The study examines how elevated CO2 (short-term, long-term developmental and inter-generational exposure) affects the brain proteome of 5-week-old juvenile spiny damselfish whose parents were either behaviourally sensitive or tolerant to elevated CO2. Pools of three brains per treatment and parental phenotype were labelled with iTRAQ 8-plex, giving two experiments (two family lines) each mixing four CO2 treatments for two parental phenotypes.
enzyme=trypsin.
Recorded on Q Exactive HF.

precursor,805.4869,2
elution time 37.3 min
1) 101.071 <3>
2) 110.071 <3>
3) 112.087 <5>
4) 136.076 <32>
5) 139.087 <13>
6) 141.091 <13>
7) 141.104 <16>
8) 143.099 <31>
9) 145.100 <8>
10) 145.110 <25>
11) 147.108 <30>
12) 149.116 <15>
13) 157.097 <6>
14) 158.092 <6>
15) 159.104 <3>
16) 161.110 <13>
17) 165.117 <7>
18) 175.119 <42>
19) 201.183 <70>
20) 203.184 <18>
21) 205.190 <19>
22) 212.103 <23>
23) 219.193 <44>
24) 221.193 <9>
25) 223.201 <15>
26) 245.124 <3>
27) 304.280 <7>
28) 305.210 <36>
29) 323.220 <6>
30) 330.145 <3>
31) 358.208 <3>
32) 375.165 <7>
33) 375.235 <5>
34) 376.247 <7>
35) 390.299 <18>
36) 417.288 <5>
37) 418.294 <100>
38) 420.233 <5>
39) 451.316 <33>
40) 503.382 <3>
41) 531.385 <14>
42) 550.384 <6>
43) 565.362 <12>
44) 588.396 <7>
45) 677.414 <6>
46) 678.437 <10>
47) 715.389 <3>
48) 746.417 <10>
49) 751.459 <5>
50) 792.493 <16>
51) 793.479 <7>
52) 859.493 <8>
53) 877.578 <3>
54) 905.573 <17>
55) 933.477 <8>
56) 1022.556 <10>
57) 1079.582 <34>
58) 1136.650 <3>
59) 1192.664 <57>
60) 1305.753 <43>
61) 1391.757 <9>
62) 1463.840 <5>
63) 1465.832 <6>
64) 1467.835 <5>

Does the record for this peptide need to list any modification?
Yes, an iTRAQ 8-plex tag on the N-terminus.

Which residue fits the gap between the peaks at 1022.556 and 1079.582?
Observed 57.026, residue mass 57.021, matched to glycine (G).

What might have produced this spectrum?
[+304.2054]-ILGYLNTGVLSR
Match confidence: strong
Not ruled out: none close

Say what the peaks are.
b1 (418.294), y11 (1192.664), y1 (175.119), whole tag (305.210), y10 (1079.582), imm. Y (136.076), a1 (390.299), b2 (531.385), y9 (1022.556), y7 (746.417), y8 (859.493), b3 (588.396), y1-NH3 (158.092), y3 (375.235), b4 (751.459), imm. R-NH3 (112.087), y3-NH3 (358.208), a2 (503.382), y2-NH3 (245.124), b8 (1136.650)

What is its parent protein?
Solute carrier family 6 member 17 (A0A3Q1ED19), residues 83 to 94.

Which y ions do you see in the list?
y1, y3, y7, y8, y9, y10 and y11.

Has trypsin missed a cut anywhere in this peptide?
Zero missed sites.

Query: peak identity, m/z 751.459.
m/z 751.459 corresponds to b4, i.e. the first 4 residues (ILGY), charge 1+.